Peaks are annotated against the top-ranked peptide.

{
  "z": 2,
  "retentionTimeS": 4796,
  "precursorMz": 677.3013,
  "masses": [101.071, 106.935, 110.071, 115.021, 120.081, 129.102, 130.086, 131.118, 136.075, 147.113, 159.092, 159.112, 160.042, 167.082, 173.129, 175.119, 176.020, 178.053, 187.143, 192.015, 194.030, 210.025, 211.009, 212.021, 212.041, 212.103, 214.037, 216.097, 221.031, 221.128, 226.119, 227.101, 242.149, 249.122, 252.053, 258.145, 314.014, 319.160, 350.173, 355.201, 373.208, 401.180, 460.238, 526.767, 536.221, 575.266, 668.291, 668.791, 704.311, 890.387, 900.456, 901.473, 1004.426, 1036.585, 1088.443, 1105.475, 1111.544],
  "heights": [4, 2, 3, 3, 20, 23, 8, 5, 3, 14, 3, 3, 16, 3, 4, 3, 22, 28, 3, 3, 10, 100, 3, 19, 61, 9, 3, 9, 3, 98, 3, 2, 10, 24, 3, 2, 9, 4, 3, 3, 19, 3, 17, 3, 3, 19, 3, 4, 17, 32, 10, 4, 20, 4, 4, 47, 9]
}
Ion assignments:
ion	m/z
y1 +K	147.113
y3 +PE	373.208
y4 +S	460.238
y5 +D	575.266
y6 +E	704.311
y7 +W	890.387
y8 +N	1004.426
y9 +T	1105.475
b2 +TF	249.122
b3 +T	350.173
y1-H2O	129.102
y1-NH3	130.086
y2-H2O	258.145
y3-H2O	355.201
y9-NH3	1088.443
a2	221.128
precursor-H2O++	668.291
precursor-NH3++	668.791
int. TN	216.097
int. PE	227.101
F immonium	120.081
W immonium	159.092
Proposed peptide: TFTNWEDSPEK (0.99)
Chemical formula: C60H84N14O22 | Theoretical neutral mass: 1352.5885 Da | Precursor error: -0.3 ppm | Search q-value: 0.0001

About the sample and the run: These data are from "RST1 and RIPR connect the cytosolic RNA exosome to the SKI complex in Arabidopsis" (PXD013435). Origin (species): Arabidopsis thaliana. Co-immunoprecipitation proteomics in Arabidopsis flower buds to identify partners of the cytosolic RNA exosome. GFP-tagged RST1, RIPR, RRP41, RRP45B/CER7 and RRP45A were used as baits, compared with control IPs (wild type or free GFP with anti-GFP antibodies, and anti-HA IPs). Sample conditions: strain: Col-0; material: flower buds. The protease here was trypsin. What were the spectra measured on? Q Exactive.